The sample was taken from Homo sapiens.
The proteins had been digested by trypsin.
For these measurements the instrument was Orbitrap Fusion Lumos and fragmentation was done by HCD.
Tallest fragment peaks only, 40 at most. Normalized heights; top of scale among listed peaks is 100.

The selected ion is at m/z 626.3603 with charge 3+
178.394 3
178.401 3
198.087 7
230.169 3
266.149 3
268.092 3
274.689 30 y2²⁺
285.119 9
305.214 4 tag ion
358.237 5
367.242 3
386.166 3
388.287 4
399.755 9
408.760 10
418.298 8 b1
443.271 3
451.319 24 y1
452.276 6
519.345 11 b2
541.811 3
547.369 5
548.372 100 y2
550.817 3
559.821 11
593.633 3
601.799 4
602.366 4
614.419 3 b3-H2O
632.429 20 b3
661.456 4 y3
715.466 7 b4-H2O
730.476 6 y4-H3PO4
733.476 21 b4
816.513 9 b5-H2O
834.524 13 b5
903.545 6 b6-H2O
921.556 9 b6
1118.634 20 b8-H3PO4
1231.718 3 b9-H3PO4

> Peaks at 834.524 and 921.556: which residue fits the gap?
Gap of 87.032 observed, consistent with residue mass 87.032 for serine (S).

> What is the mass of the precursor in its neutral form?
Using (m/z − 1.00728) × 3, the mass is 1876.059 Da.

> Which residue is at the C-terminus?
Lysine, written K.

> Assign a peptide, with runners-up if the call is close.
(tmtpro)-LTLTTSQS(ph)LPK(tmtpro) [fairly confident]; alternatively (tmtpro)-LTLTTS(ph)QSLPK(tmtpro) [doubtful]
These differ only in where the modification sits.

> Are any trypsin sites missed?
Zero.

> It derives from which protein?
Hyccin (HYCC1, Q9BYI3), residues 426 to 436.

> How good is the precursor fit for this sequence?
Calculation gives m/z 626.3595, hence an error of +1.2 ppm.